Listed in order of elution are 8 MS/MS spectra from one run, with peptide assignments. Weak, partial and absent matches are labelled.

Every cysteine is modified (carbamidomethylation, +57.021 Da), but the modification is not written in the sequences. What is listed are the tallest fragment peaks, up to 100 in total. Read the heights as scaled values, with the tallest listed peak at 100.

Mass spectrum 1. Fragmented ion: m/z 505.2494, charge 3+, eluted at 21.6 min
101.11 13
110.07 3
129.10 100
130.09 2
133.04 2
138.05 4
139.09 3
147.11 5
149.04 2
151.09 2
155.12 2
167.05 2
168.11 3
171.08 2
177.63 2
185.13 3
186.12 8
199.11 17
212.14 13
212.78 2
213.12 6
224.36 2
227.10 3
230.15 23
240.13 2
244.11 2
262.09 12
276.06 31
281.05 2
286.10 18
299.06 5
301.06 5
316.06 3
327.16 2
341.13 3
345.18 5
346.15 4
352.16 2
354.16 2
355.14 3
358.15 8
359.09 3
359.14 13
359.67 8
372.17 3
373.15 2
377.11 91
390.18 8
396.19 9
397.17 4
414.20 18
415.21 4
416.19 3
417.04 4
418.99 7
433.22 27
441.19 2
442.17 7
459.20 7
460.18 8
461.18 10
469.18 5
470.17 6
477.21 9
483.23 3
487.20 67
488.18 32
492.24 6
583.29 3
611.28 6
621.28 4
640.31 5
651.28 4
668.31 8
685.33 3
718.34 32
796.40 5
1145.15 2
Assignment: RPGGS(fo)QGKPEETSR [outside chance]; else (fo)-RPGGSQGKPEETSR [outside chance]
Assigned peaks for the leading candidate: 101.11 is immonium K; 359.67 is y6^2+; 483.23 is b5; 492.24 is y4; 583.29 is a6; 611.28 is b6; 621.28 is y5; 640.31 is a7; 651.28 is b7-NH3; 668.31 is b7; 718.34 is y6; 796.40 is b8

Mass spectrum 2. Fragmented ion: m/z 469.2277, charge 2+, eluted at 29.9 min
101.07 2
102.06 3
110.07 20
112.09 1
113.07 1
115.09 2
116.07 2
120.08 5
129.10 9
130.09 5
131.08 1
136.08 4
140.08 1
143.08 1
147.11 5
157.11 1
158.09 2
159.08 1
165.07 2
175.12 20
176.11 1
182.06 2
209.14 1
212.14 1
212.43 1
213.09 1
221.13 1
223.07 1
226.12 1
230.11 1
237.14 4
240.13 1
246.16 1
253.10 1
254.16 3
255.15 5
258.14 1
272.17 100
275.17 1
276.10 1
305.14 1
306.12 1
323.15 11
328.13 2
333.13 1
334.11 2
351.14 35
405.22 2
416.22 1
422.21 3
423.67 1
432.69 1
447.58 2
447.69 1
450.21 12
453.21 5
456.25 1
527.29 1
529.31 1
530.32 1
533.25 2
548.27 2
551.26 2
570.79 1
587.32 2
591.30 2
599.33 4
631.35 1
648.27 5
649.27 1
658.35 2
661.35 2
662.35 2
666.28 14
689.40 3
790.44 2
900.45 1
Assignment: (fo)-NAHVTDPR [favoured]
Assigned peaks: 110.07 is immonium H; 112.09 is immonium R-NH3; 157.11 is y1-H2O; 158.09 is y1-NH3; 175.12 is y1; 209.14 is internal HV-CO; 213.09 is internal DP; 237.14 is internal HV; 254.16 is y2-H2O; 255.15 is y2-NH3; 272.17 is y2; 323.15 is a3; 333.13 is b3-H2O; 334.11 is b3-NH3; 351.14 is b3; 422.21 is a4; 450.21 is b4; 453.21 is internal HVTD; 533.25 is b5-H2O; 551.26 is b5; 587.32 is y5; 648.27 is b6-H2O; 666.28 is b6

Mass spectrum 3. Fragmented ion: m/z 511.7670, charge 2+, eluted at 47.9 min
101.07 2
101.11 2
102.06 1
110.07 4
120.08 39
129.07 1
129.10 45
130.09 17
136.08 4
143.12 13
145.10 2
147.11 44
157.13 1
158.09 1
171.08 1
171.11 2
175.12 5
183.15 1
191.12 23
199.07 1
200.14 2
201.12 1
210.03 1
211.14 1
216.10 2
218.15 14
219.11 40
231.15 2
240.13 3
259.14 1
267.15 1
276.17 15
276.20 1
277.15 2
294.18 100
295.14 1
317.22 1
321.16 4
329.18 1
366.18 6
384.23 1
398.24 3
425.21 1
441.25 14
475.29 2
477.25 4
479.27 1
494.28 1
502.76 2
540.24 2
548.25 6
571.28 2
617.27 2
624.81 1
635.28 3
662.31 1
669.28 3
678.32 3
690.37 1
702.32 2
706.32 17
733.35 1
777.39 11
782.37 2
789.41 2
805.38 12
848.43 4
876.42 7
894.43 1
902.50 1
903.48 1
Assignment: RT(fo)FDSAVAK [uncertain]; else (fo)-RTFDSAVAK [outside chance]
Assigned peaks for the leading candidate: 101.11 is immonium K; 120.08 is immonium F; 129.10 is y1-H2O; 130.09 is y1-NH3; 147.11 is y1; 200.14 is y2-H2O; 201.12 is y2-NH3; 218.15 is y2; 317.22 is y3; 329.18 is internal SAVA; 475.29 is y5; 502.76 is p-H2O^2+; 548.25 is b4; 617.27 is b5-H2O; 635.28 is b5; 678.32 is a6; 706.32 is b6; 777.39 is a7; 805.38 is b7; 848.43 is a8; 876.42 is b8

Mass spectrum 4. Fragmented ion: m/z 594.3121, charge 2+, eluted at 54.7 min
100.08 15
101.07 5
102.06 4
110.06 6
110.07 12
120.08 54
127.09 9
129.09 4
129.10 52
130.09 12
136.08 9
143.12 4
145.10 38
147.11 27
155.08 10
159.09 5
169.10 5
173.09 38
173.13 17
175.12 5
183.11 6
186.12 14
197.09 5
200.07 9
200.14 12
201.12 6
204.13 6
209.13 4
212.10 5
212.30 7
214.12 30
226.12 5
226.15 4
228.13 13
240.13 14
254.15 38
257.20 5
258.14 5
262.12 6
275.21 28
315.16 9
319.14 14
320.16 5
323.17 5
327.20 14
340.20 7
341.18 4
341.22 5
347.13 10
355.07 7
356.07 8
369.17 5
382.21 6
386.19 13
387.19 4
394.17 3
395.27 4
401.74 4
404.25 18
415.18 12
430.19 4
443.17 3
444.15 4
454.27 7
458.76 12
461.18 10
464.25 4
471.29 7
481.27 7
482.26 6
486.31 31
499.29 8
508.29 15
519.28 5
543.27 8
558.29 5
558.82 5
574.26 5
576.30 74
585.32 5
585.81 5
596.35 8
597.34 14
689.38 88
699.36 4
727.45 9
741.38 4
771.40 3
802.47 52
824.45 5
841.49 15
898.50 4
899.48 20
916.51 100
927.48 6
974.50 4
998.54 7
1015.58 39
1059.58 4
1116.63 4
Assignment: (fo)-GNFNIQPNKK [probable]
Assigned peaks: 101.07 is immonium Q; 120.08 is immonium F; 129.10 is y1-H2O; 130.09 is y1-NH3; 147.11 is y1; 200.07 is b2; 257.20 is y2-H2O; 275.21 is y2; 319.14 is a3; 347.13 is b3; 443.17 is b4-H2O; 444.15 is b4-NH3; 461.18 is b4; 486.31 is y4; 574.26 is b5; 597.34 is y5-NH3; 727.45 is y6; 841.49 is y7

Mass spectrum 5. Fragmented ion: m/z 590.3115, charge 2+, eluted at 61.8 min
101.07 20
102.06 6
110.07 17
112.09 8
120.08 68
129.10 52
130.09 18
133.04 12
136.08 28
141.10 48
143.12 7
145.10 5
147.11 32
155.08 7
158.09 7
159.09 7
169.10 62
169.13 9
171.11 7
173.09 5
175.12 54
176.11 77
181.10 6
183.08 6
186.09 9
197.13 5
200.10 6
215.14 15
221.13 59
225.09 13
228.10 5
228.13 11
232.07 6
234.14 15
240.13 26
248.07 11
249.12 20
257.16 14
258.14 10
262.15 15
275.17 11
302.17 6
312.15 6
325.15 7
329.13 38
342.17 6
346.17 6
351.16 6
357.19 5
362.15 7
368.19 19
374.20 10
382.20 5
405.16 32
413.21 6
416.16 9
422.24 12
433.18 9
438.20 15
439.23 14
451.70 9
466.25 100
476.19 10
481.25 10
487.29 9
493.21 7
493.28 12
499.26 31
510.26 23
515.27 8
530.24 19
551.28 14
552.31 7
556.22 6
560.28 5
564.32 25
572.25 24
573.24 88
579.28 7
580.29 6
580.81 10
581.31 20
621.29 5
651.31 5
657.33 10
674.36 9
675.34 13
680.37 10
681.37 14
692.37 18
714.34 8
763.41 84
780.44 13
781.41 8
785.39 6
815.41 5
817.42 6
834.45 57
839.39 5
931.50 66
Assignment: FTPAAQAAFQK [secure]
Assigned peaks: 101.07 is immonium Q; 120.08 is immonium F; 129.10 is y1-H2O; 130.09 is y1-NH3; 147.11 is y1; 221.13 is a2; 240.13 is internal PAA; 249.12 is b2; 257.16 is y2-H2O; 258.14 is y2-NH3; 275.17 is y2; 342.17 is internal AAQA; 346.17 is b3; 368.19 is internal PAAQ; 382.20 is y7^2+; 422.24 is y3; 439.23 is internal PAAQA; 466.25 is y9^2+; 493.28 is y4; 510.26 is internal PAAQAA; 564.32 is y5; 581.31 is p-H2O^2+; 675.34 is y6-NH3; 692.37 is y6; 763.41 is y7; 817.42 is y8-NH3; 834.45 is y8; 931.50 is y9

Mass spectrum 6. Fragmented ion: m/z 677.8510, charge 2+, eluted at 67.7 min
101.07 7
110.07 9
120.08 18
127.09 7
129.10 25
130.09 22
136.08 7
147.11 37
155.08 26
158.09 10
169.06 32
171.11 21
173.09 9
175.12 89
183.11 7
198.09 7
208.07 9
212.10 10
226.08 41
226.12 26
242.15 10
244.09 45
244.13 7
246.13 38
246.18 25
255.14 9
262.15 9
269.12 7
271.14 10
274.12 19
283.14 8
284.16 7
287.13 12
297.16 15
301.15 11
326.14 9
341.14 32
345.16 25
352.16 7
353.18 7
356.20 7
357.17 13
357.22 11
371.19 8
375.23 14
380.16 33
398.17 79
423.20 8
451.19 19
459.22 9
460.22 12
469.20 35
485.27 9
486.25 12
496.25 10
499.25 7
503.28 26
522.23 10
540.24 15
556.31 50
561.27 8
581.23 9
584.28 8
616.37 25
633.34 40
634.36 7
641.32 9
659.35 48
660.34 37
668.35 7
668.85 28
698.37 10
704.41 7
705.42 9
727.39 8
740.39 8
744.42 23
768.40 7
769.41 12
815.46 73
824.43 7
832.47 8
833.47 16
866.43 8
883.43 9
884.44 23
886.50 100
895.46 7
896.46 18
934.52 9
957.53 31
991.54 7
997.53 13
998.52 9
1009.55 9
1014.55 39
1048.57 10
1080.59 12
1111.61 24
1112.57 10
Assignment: (fo)-ASGPGAAAQIQEVK [favoured]; else AS(fo)GPGAAAQIQEVK [outside chance]
Assigned peaks for the leading candidate: 101.07 is immonium Q; 127.09 is internal GP-CO; 129.10 is y1-H2O; 130.09 is y1-NH3; 147.11 is y1; 155.08 is internal GP; 169.06 is b2-H2O; 212.10 is internal GPG; 226.08 is b3-H2O; 226.12 is internal PGA; 242.15 is internal QI; 244.09 is b3; 246.18 is y2; 271.14 is internal AAQ; 283.14 is internal GPGA; 297.16 is internal PGAA; 341.14 is b4; 353.18 is internal IQE-H2O; 357.22 is y3-H2O; 371.19 is internal IQE; 375.23 is y3; 380.16 is b5-H2O; 398.17 is b5; 451.19 is b6-H2O; 469.20 is b6; 485.27 is y4-H2O; 486.25 is y4-NH3; 496.25 is internal PGAAAQ; 499.25 is internal QIQE; 503.28 is y4; 522.23 is b7-H2O; 540.24 is b7; 556.31 is y11^2+; 616.37 is y5; 668.85 is p-H2O^2+; 727.39 is y6-NH3; 744.42 is y6; 815.46 is y7; 886.50 is y8; 957.53 is y9; 997.53 is y10-NH3; 1014.55 is y10; 1111.61 is y11

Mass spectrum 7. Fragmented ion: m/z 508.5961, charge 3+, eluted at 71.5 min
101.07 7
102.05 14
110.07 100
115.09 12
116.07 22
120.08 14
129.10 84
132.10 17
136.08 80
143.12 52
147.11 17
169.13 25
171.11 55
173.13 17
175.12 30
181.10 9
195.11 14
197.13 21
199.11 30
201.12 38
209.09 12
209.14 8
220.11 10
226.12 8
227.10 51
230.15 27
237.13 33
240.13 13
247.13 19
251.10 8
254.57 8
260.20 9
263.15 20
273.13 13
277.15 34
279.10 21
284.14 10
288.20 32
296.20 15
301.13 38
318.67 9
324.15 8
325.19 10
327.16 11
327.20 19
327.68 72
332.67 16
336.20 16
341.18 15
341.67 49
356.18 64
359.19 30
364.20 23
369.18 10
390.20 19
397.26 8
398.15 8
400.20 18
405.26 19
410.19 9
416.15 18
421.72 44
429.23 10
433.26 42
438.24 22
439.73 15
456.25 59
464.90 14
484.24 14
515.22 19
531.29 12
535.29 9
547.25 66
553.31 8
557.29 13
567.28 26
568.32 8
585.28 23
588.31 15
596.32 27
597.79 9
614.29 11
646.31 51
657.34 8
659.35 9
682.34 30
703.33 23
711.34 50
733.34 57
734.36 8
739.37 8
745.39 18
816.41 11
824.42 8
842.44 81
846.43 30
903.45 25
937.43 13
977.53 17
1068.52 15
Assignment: PTKEPEPVVHYDI [secure]
Assigned peaks: 102.05 is immonium E; 110.07 is immonium H; 132.10 is y1; 136.08 is immonium Y; 171.11 is a2; 181.10 is b2-H2O; 199.11 is b2; 247.13 is y2; 277.15 is b5^2+; 296.20 is internal PVV; 324.15 is internal PEP; 327.20 is b3; 332.67 is b6-H2O^2+; 336.20 is internal VVH; 341.18 is internal TKE-H2O; 341.67 is b6^2+; 359.19 is internal TKE; 364.20 is y6-H2O^2+; 390.20 is b7^2+; 400.20 is internal VHY; 410.19 is y3; 416.15 is internal HYD; 421.72 is y7^2+; 433.26 is internal PVVH; 438.24 is b4-H2O; 439.73 is b8^2+; 456.25 is b4; 484.24 is internal KEPE; 515.22 is internal VHYD; 535.29 is b5-H2O; 547.25 is y4; 553.31 is b5; 596.32 is internal PVVHY; 646.31 is y5; 659.35 is internal PEPVVH; 682.34 is b6; 745.39 is y6; 824.42 is y7-H2O; 842.44 is y7; 977.53 is b9; 1068.52 is y9

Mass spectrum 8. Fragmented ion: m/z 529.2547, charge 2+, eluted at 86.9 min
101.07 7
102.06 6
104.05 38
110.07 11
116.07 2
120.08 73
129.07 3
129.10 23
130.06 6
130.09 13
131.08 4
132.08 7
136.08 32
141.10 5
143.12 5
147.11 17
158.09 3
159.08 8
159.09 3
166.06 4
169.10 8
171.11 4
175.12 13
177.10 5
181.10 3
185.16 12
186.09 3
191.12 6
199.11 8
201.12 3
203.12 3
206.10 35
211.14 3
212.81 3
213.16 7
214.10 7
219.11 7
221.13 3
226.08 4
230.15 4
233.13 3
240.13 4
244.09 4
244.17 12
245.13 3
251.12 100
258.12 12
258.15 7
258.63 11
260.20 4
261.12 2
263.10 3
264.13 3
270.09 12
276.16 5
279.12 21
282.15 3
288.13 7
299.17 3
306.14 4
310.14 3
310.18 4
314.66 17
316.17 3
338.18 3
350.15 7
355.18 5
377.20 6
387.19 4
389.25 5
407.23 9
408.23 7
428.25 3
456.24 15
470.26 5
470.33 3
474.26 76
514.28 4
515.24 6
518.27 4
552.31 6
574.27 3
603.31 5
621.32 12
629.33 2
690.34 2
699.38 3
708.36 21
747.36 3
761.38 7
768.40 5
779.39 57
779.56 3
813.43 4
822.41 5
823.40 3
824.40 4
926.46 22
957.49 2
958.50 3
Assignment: MFASFPTT(fo)K [probable]
Assigned peaks: 104.05 is immonium M; 120.08 is immonium F; 129.10 is y1-H2O; 130.09 is y1-NH3; 131.08 is internal AS-CO; 147.11 is y1; 159.08 is internal AS; 171.11 is internal PT-CO; 181.10 is internal PT-H2O; 191.12 is internal FA-CO; 199.11 is internal PT; 219.11 is internal FA; 245.13 is internal FP; 251.12 is a2; 258.15 is y2-H2O; 276.16 is y2; 279.12 is b2; 288.13 is internal FAS-H2O; 306.14 is internal FAS; 350.15 is b3; 377.20 is y3; 456.24 is y4-H2O; 474.26 is y4; 603.31 is y5-H2O; 621.32 is y5; 690.34 is y6-H2O; 708.36 is y6; 761.38 is y7-H2O; 779.39 is y7; 926.46 is y8

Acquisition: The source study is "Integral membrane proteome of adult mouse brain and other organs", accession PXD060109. The sample was obtained from Mus musculus. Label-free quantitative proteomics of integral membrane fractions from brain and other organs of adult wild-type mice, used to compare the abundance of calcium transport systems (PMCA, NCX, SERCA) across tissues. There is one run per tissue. Sample conditions: genotype: wild type; material: heart; extract: integral membrane fraction (carbonate-extracted); time: adult. The protease here was trypsin.